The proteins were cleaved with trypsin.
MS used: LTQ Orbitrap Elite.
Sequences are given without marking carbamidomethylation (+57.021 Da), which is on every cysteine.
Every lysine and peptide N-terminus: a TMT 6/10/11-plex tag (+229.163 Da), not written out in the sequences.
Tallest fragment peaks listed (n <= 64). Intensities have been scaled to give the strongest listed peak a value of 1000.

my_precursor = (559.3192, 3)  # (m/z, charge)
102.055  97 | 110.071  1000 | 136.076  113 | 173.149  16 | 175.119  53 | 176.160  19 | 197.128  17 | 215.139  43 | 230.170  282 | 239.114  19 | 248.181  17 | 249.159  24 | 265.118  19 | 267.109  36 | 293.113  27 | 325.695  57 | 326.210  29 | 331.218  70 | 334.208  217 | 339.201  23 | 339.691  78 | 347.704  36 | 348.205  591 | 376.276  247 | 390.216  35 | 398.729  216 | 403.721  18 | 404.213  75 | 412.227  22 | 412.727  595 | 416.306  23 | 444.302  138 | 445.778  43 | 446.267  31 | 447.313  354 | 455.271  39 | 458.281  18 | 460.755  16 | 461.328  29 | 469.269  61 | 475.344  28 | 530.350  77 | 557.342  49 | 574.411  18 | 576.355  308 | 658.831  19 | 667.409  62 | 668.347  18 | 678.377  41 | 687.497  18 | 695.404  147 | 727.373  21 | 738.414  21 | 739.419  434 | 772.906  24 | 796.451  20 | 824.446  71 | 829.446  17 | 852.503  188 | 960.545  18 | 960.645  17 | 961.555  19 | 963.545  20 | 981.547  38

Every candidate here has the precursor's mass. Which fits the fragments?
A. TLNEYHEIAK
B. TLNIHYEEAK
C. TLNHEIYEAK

Pick C, TLNHEIYEAK. Count of matched b and y ions: 4 for A, 5 for B and 13 for C.

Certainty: confident, 99%
Assigned peaks:
102.055	E immonium
110.071	H immonium
136.076	Y immonium
230.170	cleaved tag
239.114	internal HE-CO
265.118	internal YE-CO
267.109	internal HE
293.113	internal YE
331.218	b1
339.201	b4-H2O²⁺
339.691	b4-NH3²⁺
348.205	b4²⁺
376.276	y1
403.721	b5-H2O²⁺
404.213	b5-NH3²⁺
412.727	b5²⁺
416.306	a2
444.302	b2
447.313	y2
460.755	b6-NH3²⁺
469.269	b6²⁺
530.350	a3
576.355	y3
667.409	a4
678.377	b4-NH3
695.404	b4
739.419	y4
796.451	a5
824.446	b5
852.503	y5
981.547	y6